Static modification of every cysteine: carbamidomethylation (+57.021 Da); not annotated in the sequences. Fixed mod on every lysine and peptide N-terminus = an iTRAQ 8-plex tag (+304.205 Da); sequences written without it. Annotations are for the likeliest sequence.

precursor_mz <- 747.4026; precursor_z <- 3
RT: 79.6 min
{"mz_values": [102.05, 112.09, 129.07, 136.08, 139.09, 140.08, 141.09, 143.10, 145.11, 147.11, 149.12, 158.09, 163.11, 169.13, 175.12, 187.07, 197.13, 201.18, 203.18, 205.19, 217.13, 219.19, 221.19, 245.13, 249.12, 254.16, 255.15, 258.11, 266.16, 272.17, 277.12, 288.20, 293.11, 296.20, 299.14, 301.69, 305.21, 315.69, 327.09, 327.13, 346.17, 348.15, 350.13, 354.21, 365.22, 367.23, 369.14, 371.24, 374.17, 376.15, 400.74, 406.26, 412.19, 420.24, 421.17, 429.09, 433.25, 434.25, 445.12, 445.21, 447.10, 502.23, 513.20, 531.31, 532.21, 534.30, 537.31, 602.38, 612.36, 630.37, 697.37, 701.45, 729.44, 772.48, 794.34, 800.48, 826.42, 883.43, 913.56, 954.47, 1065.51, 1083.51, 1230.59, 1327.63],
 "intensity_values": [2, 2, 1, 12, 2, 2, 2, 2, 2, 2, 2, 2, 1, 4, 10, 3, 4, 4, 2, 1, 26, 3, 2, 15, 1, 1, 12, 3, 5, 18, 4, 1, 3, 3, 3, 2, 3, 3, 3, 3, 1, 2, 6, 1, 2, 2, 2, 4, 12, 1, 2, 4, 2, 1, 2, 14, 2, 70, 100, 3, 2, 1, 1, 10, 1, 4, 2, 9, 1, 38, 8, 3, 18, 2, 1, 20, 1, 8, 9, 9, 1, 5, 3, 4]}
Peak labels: b1 at 434.25; b3 at 630.37; internal PF-CO at 217.13; b5 at 800.48; y2 at 272.17; b4 at 729.44; internal PF at 245.13; y2-NH3 at 255.15; immonium Y at 136.08; internal PFE at 374.17; y1 at 175.12; b2 at 531.31; y8 at 954.47; a3 at 602.38; b6 at 913.56; y5 at 697.37; y7 at 883.43; internal GEY at 350.13; y9 at 1083.51; y4 at 534.30; internal FE at 277.12; a1 at 406.26; internal PV-CO at 169.13; internal PV at 197.13; y3 at 371.24; y11 at 1327.63; a4 at 701.45; internal PFEA at 445.21; internal PVV at 296.20; internal YY-CO at 299.14; cleaved tag at 305.21; internal EY at 293.11; internal YY at 327.13; internal EAG at 258.11; internal GE at 187.07; y10 at 1230.59; immonium E at 102.05; y1-NH3 at 158.09; internal FEA at 348.15; internal PVVA at 367.23; a5 at 772.48; immonium R-NH3 at 112.09; internal AGEY at 421.17; internal PFEAG at 502.23; internal GEYY at 513.20; b3-H2O at 612.36; internal AG at 129.07; y3-NH3 at 354.21; y9-H2O at 1065.51; internal FE-CO at 249.12; y2-H2O at 254.16
Top hit: EPVVALPFEAGEYYVPR [0.99]
Calculated mass: 2239.1832 Da; Measured neutral mass: 2239.186 Da; Residues the ladder does not order: G11-E12

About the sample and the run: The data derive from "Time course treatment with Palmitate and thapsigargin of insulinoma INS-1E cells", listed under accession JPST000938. Derived from Rattus rattus. Sample conditions: material: INS-1E insulinoma cells; strain: INS-1E. For digestion, trypsin was used. Setup: LTQ Orbitrap Velos, HCD.